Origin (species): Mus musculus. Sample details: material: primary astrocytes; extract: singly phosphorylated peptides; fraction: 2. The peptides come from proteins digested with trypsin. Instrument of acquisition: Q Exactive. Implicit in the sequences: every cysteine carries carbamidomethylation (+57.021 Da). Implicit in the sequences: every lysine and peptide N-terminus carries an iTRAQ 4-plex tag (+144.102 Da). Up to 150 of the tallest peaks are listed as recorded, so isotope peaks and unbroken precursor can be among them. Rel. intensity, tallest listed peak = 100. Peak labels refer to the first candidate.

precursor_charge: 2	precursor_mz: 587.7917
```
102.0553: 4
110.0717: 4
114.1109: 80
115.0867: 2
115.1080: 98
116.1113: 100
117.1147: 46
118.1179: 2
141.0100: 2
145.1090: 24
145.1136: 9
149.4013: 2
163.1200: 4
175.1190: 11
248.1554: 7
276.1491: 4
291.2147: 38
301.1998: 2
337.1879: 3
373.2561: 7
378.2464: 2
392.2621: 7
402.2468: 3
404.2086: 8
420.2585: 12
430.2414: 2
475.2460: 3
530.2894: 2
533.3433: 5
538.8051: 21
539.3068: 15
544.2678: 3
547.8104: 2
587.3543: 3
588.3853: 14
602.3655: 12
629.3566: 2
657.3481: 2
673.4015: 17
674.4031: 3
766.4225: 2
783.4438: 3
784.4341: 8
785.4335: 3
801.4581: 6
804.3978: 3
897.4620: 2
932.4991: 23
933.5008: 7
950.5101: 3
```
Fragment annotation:
immonium E: 102.0553
reporter: 114.1109
reporter: 115.1080
reporter: 116.1113
reporter: 117.1147
reporter M+1: 118.1179
whole tag: 145.1090
a1: 248.1554
b1: 276.1491
y1: 291.2147
y2-H2O: 402.2468
b2: 404.2086
y2: 420.2585
b3: 475.2460
y3: 533.3433
p-H3PO4 2+: 538.8051
p-H3PO4 2+ M+1: 539.3068
b4-H3PO4: 544.2678
y4-H3PO4: 602.3655
b5-H3PO4: 657.3481
y5-H3PO4: 673.4015
y5-H3PO4 M+1: 674.4031
y6-H3PO4: 801.4581
Likeliest peptide: MQAS(ph)IEK
Chance of being right: 0.99
Chemical formula: C41[13C]6H84N11[15N]2O17PS; Monoisotopic mass: 1173.5708 Da; Bonds covered: 6 of 6; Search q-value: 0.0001; Protein: Nucleophosmin (Npm1, Q61937); Taxon: Mus musculus; Measured neutral mass: 1173.569 Da; Residues the ladder does not order: none